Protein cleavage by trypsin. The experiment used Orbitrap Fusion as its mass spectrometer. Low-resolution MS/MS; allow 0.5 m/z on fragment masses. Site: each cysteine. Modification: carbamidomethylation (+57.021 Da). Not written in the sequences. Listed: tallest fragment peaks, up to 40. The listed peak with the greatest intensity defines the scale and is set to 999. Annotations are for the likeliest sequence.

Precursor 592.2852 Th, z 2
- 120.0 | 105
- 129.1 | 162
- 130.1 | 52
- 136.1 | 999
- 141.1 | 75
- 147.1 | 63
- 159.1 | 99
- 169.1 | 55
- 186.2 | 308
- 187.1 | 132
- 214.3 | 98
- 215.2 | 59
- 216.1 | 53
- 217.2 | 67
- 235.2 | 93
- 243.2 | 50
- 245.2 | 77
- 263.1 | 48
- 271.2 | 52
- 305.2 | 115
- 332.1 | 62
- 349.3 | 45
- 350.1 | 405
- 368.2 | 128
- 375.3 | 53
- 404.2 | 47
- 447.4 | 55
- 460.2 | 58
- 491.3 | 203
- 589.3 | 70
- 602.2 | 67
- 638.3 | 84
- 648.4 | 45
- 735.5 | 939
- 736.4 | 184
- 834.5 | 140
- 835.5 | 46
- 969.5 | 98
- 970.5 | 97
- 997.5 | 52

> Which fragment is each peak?
120.0 -> imm(F); 129.1 -> y1-H2O; 136.1 -> imm(Y); 147.1 -> y1; 159.1 -> a2; 169.1 -> b2-H2O; 187.1 -> b2; 332.1 -> b3-H2O; 350.1 -> b3; 368.2 -> y6++; 404.2 -> y3; 491.3 -> y4; 638.3 -> y5; 735.5 -> y6; 736.4 -> y6 M+1; 834.5 -> y7; 835.5 -> y7 M+1; 997.5 -> y8

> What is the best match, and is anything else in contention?
DAYVPFSQEK (confidence 99%)